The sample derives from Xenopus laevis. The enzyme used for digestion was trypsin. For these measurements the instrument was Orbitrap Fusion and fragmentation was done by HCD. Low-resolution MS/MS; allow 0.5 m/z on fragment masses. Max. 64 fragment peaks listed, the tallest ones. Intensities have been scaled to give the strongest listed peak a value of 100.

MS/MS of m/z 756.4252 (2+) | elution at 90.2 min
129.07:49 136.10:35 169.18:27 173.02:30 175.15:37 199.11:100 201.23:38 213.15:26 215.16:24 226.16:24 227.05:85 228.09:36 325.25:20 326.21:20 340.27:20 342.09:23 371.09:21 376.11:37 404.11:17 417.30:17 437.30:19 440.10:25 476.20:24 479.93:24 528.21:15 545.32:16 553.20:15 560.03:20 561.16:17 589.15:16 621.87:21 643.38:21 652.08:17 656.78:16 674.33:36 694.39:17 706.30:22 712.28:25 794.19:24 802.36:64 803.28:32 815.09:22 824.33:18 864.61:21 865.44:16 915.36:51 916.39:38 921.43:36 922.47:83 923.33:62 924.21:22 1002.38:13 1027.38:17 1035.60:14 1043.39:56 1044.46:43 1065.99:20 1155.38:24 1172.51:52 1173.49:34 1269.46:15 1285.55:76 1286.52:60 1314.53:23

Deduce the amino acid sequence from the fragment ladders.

Precursor at m/z 756.4252 and 2+, hence neutral mass 1510.836 Da.

In the y series, reading runs from the C-terminus and begins at water plus a proton (19.018):
y1 175.15: +156.13 = R
y3 417.30: +242.15 = a gap, perhaps E + L/I, or K/Q + N
y4 545.32: +128.02 = K/Q
y5 674.33: +129.01 = E
y6 802.36: +128.03 = K/Q
y7 915.36: +113.00 = L/I
y8 1043.39: +128.03 = K/Q
y9 1172.51: +129.12 = E
y10 1285.55: +113.04 = L/I
Remaining mass between the last y ion and MH+: 226.29 = a gap, perhaps E + P, or L/I + L/I

Series: b; read from: N-terminus; start: a proton (1.007):
b2 227.05: +226.04 = a gap, perhaps E + P, or L/I + L/I
b3 340.27: +113.22 = L/I

Sequence with mass gaps: <gap 226.04>LE(K/Q)L(K/Q)E(K/Q)<gap 242.15>R. L is written for L/I.

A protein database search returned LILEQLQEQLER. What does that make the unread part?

226.04 Da is LI, whose residues add up to 226.168.
242.15 Da is LE, whose residues add up to 242.127.
Peptide mass: 1510.836 Da (calculated).

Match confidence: confident, 99%
Annotated peaks: 175.15 y1, 199.11 a2, 227.05 b2, 340.27 b3, 417.30 y3, 528.21 y4-NH3, 545.32 y4, 643.38 y10++, 674.33 y5, 802.36 y6, 803.28 y6 isotope, 915.36 y7, 916.39 y7 isotope, 1043.39 y8, 1044.46 y8 isotope, 1172.51 y9, 1173.49 y9 isotope, 1285.55 y10, 1286.52 y10 isotope